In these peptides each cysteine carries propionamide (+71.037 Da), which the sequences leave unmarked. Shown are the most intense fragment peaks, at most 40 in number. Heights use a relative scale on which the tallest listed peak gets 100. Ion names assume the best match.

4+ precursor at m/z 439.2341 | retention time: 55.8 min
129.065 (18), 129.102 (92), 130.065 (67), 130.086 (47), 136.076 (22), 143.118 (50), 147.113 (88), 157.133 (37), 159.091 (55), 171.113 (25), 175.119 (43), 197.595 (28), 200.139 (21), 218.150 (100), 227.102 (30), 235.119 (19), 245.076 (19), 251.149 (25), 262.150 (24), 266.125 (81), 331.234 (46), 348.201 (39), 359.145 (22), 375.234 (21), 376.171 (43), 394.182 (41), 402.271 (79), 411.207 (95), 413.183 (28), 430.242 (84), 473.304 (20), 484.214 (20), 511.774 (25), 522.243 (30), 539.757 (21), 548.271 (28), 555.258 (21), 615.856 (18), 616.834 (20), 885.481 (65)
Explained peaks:
m/z 147.113: y1 +K
m/z 218.150: y2 +A
m/z 331.234: y3 +L
m/z 402.271: y4 +A
m/z 473.304: y5 +A
m/z 885.481: y8 +PEW
m/z 511.774: y9^2+ +H
m/z 266.125: b2 +HQ
m/z 394.182: b3 +Q
m/z 197.595: b3^2+
m/z 522.243: b4 +Q
m/z 548.271: b9^2+
m/z 129.102: y1-18
m/z 130.086: y1-17
m/z 200.139: y2-18
m/z 376.171: b3-18
m/z 539.757: b9-17^2+
m/z 227.102: int. PE
m/z 235.119: int. HP
m/z 251.149: int. LH
m/z 348.201: int. PLH
m/z 413.183: int. PEW
m/z 555.258: int. PEWAA
m/z 159.091: W immonium
Proposed sequence: HQQQPLHPEWAALAK
Est. probability: 0.99
Modifications: none; Formula: C80H120N24O21; Precursor mass error: +0.7 ppm; Explained intensity: 65%; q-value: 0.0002; Taxon: Bos taurus; Residues whose order the peaks leave open: H1-Q2, P5-L6, P8-E9

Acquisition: organism=Bos taurus. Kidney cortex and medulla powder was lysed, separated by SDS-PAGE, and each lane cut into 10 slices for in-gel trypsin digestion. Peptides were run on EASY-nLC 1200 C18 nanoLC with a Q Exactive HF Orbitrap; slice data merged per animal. The protein sample was treated with trypsin for digestion. Instrument = Q Exactive HF.